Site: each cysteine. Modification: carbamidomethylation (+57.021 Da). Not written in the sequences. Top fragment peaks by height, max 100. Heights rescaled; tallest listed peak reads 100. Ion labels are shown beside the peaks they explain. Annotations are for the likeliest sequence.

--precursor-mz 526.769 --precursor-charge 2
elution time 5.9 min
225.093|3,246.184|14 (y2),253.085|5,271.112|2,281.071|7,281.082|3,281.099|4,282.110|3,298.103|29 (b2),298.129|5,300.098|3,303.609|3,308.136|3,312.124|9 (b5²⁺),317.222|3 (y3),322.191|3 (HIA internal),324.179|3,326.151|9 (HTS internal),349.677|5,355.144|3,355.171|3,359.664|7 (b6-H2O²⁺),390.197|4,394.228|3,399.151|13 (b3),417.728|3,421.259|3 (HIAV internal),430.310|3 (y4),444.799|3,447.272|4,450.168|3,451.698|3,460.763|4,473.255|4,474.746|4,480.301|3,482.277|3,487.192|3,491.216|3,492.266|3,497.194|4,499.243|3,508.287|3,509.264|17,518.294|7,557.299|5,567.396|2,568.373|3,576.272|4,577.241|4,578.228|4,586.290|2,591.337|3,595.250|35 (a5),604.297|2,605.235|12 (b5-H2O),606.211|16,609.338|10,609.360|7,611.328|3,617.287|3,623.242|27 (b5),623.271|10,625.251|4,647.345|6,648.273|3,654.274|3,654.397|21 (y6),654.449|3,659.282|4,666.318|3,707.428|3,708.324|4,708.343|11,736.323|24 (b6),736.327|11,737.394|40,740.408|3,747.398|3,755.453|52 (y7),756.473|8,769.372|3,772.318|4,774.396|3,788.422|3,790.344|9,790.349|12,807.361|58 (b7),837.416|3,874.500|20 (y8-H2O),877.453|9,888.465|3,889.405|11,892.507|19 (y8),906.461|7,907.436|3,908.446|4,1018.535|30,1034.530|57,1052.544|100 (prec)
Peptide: CHTSHIAVK [confident, 99%]
Modifications: only the fixed ones; Monoisotopic mass: 1051.5233 Da; Bond coverage: 6 of 8; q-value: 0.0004; Measured neutral mass: 1051.523 Da; Order taken from the database: S4-H5, V8-K9

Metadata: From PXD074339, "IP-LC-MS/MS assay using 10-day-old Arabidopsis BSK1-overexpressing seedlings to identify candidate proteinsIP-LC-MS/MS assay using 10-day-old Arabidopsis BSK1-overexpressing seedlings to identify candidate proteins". Organism of origin: Arabidopsis thaliana. Recorded for this sample: material: seedlings; time: 10 days; extract: anti-GFP immunoprecipitation. Protein digestion was performed with trypsin. The instrument in this experiment was timsTOF Pro; ions were fragmented by CID.